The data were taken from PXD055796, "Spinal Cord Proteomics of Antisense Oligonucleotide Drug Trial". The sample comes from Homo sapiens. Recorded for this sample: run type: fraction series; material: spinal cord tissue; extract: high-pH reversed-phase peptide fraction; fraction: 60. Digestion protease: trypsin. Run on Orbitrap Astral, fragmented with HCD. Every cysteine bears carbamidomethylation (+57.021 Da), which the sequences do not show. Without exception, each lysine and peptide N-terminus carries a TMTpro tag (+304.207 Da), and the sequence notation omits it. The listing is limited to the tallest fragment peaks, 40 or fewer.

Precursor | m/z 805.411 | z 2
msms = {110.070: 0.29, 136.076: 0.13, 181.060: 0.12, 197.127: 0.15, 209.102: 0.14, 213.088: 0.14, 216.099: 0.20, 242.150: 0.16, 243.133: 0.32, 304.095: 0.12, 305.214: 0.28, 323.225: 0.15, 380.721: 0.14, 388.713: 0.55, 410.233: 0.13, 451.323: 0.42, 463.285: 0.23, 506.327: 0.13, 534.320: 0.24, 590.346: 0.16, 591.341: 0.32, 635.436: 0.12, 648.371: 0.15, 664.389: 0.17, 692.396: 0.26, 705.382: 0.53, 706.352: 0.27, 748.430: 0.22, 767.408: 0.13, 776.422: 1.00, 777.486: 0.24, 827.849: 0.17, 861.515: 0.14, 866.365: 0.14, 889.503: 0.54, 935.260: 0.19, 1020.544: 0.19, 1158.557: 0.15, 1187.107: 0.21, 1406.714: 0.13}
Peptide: GTAGNALMDGASQL
ID confidence: very high, 99%
Molecular formula: C60[13C]7H113N17[15N]2O24S
Share of listed intensity explained: 49%
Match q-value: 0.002
Source protein: Fibrinogen beta chain (FGB, P02675)
Position in protein: 377-390
Species: Homo sapiens
Neutral mass: 1608.807 Da
Residues whose order the peaks leave open: G1-T2, D9-L14
Marked peaks:
* 216.099 = int GAS
* 242.150 = y2-H2O
* 243.133 = y2-NH3
* 304.095 = int MDG
* 305.214 = tag ion
* 463.285 = b2
* 506.327 = a3
* 534.320 = b3
* 591.341 = b4
* 705.382 = b5
* 748.430 = a6
* 776.422 = b6
* 861.515 = a7
* 889.503 = b7
* 1020.544 = b8